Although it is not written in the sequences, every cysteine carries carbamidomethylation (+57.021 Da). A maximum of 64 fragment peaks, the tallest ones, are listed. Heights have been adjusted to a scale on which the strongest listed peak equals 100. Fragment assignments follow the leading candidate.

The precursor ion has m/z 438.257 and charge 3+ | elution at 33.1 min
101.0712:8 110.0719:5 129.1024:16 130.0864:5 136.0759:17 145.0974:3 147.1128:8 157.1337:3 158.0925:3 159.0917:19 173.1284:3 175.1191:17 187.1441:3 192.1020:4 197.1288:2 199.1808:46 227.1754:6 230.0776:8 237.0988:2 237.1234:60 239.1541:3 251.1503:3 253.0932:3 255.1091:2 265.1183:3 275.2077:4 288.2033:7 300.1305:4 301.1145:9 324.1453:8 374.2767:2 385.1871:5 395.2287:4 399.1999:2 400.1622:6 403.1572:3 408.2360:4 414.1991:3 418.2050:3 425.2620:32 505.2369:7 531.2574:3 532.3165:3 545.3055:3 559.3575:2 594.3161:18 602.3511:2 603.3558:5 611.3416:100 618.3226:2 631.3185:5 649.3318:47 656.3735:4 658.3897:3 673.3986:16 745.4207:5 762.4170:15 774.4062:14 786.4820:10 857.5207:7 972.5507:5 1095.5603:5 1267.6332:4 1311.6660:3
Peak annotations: y1 (147.1128); y2 (275.2077); y3 (374.2767); y5 (559.3575); y6 (673.3986); y7 (786.4820); y8 (857.5207); y9 (972.5507); b2 (227.1754); y1-H2O (129.1024); y1-NH3 (130.0864); y6-NH3 (656.3735); a2 (199.1808)
Putative IDs:
#1 LINDAINNAVKK [0.99]
Modifications: none
Molecular formula: C57H101N17O18
Intensity explained: 20%
Backbone bonds with an ion: 9 of 11
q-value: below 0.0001
From protein: Pseudouridine-5'-phosphate glycosidase (yeiN, A0A0B7GQT0)

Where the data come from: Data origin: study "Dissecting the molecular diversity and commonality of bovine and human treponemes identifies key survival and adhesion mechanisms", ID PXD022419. Recorded for this sample: organism: Treponema phagedenis; material: cell pellet. Digested with trypsin. Which instrument? Q Exactive.